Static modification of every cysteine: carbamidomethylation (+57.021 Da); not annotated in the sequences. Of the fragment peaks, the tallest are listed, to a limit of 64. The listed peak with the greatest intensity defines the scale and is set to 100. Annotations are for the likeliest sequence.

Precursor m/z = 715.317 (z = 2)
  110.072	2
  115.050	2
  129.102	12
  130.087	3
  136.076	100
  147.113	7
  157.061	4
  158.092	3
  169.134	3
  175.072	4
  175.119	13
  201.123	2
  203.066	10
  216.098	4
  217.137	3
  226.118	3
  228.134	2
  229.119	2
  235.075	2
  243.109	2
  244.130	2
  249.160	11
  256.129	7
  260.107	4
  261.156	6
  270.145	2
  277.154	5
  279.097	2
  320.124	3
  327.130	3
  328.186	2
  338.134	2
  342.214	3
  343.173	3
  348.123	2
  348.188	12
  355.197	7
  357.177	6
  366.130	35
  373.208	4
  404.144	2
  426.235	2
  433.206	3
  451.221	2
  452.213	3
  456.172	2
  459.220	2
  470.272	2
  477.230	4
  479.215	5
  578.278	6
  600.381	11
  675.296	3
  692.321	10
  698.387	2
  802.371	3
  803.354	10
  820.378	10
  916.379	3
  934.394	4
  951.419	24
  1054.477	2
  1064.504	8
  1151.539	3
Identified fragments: 147.113 = y1; 261.156 = y2; 348.188 = y3; 477.230 = y4; 578.278 = y5; 692.321 = y6; 820.378 = y7; 951.419 = y8; 1064.504 = y9; 203.066 = b2; 366.130 = b3; 479.215 = b4; 129.102 = y1-H2O; 130.087 = y1-NH3; 244.130 = y2-NH3; 459.220 = y4-H2O; 675.296 = y6-NH3; 802.371 = y7-H2O; 803.354 = y7-NH3; 934.394 = y8-NH3; 348.123 = b3-H2O; 175.072 = a2; 338.134 = a3; 451.221 = a4; 216.098 = internal-NT; 243.109 = internal-QN; 249.160 = internal-YL-CO; 260.107 = internal-MQ; 277.154 = internal-YL; 279.097 = internal-DY; 136.076 = immonium Y
Top hit: SDYLMQNTESNK
Probability: 0.99
Elemental formula: C58H92N16O24S
Matched intensity: 73%
Backbone bonds with an ion: 10 of 11
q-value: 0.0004
Protein's organism: Spodoptera frugiperda
Order not shown by the fragments: S1-D2

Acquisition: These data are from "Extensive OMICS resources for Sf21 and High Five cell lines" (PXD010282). Organisms in this study: Spodoptera frugiperda and Trichoplusia ni. Conditions of this sample: strain: Sf21; material: cells; extract: tryptic peptides, high pH reversed-phase prefractionated; method: MaxQuant Andromeda peak list, HCD FTMS. The sample was digested using trypsin. Peaks come from MaxQuant's processed lists, in which most multiply charged fragments are given as 1+.